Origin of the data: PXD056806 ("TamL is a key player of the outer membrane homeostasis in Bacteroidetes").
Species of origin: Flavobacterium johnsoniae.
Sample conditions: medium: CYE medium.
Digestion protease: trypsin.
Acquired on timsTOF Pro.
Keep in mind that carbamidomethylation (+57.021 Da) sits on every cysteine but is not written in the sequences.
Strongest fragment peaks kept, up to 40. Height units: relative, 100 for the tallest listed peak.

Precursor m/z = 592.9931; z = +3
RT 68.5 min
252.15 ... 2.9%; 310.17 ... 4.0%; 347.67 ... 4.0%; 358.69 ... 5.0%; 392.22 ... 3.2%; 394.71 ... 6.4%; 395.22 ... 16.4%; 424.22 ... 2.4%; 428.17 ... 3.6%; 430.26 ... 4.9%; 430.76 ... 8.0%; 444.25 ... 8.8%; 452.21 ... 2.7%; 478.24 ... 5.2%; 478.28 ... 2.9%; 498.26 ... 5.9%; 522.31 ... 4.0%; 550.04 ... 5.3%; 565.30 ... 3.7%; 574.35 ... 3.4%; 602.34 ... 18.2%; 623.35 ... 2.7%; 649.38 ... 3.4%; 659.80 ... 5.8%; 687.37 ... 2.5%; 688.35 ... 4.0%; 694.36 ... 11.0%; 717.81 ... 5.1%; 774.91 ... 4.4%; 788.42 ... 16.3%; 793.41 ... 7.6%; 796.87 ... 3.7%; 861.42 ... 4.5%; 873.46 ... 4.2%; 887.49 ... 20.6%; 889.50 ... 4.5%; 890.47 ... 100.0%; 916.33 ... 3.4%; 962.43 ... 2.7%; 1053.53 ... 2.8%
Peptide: THLLHWVPVESGVFR
Estimated confidence: 99%
Elemental formula: C84H125N23O20; Calculated monoisotopic mass: 1775.9471 Da; Mass error: +5.8 ppm; Peptide ends: one end was not made by the enzyme
Explained peaks: 890.47 = y8, 887.49 = b7, 602.34 = b5, 788.42 = b6, 694.36 = y6, 444.25 = b7++, 793.41 = y7, 394.71 = b6++, 873.46 = y8-NH3, 565.30 = y5, 574.35 = a5, 478.28 = y4